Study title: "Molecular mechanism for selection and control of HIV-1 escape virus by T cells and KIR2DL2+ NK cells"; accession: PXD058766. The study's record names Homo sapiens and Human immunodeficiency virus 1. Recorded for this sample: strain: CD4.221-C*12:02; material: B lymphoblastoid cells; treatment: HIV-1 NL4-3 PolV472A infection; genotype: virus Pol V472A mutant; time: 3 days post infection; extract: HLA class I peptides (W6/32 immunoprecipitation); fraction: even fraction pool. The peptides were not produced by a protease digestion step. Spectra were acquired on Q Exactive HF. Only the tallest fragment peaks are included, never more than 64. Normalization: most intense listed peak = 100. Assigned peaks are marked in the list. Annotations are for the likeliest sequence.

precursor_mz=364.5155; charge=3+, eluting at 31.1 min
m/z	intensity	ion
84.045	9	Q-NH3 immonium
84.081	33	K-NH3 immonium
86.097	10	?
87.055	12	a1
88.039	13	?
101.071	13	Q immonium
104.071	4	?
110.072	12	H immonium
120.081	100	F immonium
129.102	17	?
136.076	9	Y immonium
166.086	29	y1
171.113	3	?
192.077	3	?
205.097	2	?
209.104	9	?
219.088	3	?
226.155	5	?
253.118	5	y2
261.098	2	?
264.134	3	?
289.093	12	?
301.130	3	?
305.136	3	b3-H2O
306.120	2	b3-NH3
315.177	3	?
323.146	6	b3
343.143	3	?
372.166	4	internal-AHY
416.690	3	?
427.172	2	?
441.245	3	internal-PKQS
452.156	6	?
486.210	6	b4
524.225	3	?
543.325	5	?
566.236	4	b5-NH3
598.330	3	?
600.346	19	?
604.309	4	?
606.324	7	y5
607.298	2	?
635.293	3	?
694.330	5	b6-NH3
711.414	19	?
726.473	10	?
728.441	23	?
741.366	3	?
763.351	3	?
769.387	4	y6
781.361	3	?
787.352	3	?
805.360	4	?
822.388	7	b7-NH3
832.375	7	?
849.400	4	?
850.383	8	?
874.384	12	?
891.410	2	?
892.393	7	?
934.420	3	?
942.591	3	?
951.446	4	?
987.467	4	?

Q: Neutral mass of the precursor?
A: Take the m/z, subtract 1.00728, multiply what remains by 3, and you get 1090.525 Da.

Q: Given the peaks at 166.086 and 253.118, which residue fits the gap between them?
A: The gap amounts to 87.032; the matching residue is serine (S) at residue mass 87.032.

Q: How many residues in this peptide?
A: The peptide is 9 residues long.

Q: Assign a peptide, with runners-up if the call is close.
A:
1) NAHYPKQSF (prob. 0.99)

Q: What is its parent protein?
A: LIM and SH3 domain protein 1 (LASP1, Q14847, Homo sapiens), residues 54 to 62.

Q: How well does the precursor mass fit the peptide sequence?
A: m/z calculated: 364.5138. Resulting error: +4.6 ppm.

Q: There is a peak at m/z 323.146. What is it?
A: At m/z 323.146: b3, corresponding to the first 3 residues (NAH), charge 1+.